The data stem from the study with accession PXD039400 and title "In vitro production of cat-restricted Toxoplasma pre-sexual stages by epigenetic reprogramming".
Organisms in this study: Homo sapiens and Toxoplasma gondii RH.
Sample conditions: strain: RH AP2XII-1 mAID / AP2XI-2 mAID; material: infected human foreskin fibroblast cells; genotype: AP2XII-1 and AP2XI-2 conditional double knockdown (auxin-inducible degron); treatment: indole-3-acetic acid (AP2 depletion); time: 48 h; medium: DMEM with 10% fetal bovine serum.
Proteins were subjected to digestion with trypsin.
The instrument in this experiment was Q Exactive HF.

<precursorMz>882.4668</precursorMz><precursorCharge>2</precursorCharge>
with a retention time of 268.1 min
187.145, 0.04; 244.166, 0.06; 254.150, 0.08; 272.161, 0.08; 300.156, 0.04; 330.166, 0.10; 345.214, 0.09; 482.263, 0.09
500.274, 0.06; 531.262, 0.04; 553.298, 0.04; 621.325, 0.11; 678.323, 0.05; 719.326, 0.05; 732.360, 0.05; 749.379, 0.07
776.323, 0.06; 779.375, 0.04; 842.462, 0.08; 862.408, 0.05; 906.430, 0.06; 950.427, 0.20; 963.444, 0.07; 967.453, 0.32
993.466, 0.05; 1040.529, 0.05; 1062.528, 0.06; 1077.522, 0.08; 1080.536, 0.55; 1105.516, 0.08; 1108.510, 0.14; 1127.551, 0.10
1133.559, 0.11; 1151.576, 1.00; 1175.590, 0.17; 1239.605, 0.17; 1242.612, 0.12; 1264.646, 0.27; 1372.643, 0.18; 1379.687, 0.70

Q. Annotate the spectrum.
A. y2 (244.166), y3 (345.214), y5 (621.325), y6 (749.379), y7 (967.453), y8 (1080.536), y9 (1151.576), y11 (1379.687), b3 (272.161), b5 (500.274), y6-NH3 (732.360), y7-NH3 (950.427), y8-H2O (1062.528), y9-H2O (1133.559), b3-H2O (254.150), b5-H2O (482.263), internal DIA (300.156), internal TID (330.166)

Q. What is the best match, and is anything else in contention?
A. {"GITIDIALW(+31.99)QFETPK": 0.90}